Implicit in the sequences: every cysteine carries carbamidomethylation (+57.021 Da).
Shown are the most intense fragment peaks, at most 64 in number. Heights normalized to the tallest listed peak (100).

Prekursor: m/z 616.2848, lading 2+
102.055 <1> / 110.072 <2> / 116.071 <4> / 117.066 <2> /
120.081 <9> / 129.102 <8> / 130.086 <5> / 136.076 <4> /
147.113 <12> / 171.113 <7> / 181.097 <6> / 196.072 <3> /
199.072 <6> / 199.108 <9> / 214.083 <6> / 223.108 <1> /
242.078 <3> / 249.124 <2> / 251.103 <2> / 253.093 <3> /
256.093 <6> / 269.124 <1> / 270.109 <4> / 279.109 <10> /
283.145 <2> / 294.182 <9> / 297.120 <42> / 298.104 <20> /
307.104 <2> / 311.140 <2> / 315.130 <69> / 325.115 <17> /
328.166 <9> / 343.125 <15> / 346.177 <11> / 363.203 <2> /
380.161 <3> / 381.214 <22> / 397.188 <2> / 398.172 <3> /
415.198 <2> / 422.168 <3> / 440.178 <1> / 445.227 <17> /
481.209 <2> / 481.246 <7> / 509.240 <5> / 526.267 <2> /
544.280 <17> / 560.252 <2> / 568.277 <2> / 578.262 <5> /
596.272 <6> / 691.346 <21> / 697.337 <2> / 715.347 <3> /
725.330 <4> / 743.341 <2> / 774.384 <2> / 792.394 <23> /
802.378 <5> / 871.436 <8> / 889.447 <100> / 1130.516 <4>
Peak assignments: {"y1 +K": 147.113, "y2 +F": 294.182, "y3 +S": 381.214, "y4 +Y": 544.280, "y5 +F": 691.346, "y5(2+)": 346.177, "y6 +T": 792.394, "y7 +P": 889.447, "y7(2+)": 445.227, "y10 +D[-18.0106]GS": 1130.516, "b2 +TD[-18.0106]": 199.072, "b3 +G": 256.093, "b4 +S": 343.125, "b5 +P": 440.178, "y1-18": 129.102, "y1-17": 130.086, "y3-18": 363.203, "y4-18": 526.267, "y6-18": 774.384, "y7-18": 871.436, "b4-18": 325.115, "b5-18": 422.168, "a4": 315.130, "PT-28 internal": 171.113, "PT-18 internal": 181.097, "PT internal": 199.108, "YS-28 internal": 223.108, "D[-18.0106]GS internal": 242.078, "TF internal": 249.124, "YS internal": 251.103, "FY-28 internal": 283.145, "FY internal": 311.140, "FYS-18 internal": 380.161, "FYS internal": 398.172, "PTFY internal": 509.240, "PTFYS internal": 596.272, "PTFYSF internal": 743.341, "imm F": 120.081, "imm Y": 136.076}
First choice: TD[-18.0106]GSPTFYSFK (confidence 80%)
Neutral mass: 1230.555 Da

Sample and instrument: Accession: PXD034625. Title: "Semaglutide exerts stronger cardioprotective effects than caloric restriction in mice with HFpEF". This sample is of Mus musculus origin. Recorded for this sample: material: blood plasma. Digestion protease: trypsin. Peptide fragmentation: HCD.